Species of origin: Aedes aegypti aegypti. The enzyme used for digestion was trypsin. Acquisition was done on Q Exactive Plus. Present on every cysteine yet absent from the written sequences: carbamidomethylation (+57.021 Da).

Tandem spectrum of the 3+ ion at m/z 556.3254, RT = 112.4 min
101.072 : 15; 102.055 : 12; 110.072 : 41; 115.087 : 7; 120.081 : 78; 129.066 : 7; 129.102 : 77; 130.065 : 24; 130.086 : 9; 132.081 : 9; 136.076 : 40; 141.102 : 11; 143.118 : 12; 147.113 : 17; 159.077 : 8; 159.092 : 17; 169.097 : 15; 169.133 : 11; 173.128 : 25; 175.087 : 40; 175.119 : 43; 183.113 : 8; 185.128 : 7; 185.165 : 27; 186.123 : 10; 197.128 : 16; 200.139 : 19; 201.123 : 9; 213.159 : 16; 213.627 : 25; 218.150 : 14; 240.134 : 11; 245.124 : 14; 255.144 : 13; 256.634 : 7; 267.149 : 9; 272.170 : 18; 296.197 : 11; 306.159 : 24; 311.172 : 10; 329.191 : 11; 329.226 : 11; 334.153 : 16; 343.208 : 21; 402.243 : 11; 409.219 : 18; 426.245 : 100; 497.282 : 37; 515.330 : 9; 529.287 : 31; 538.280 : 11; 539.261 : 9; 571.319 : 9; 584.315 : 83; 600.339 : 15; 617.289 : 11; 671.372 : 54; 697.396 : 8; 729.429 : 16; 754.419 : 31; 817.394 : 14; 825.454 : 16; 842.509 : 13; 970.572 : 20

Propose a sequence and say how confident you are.
AKPVVSFIAGLSAPPGR, 0.98

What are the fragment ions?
{"immonium F": 120.081, "y1+": 175.119, "b2-NH3+": 183.113, "b2+": 200.139, "y4++": 213.627, "internal-PVV": 296.197, "y3+": 329.191, "y4-NH3+": 409.219, "y4+": 426.245, "y5+": 497.282, "y6+": 584.315, "y7+": 697.396, "b7+": 729.429, "y8+": 754.419, "y9+": 825.454, "b8+": 842.509, "b10+": 970.572}

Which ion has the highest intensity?
The ion observed at m/z 426.245 is y4+. It represents the last 4 residues (PPGR), charge 1+.

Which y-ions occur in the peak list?
y1, y3, y4, y5, y6, y7, y8 and y9.

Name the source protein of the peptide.
Succinate--CoA ligase [ADP/GDP-forming] subunit alpha, mitochondrial (AaeL_AAEL006833, A6KVH3), residues 260 to 276.

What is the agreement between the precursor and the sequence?
A theoretical m/z of 556.3262 puts the error at -1.4 ppm.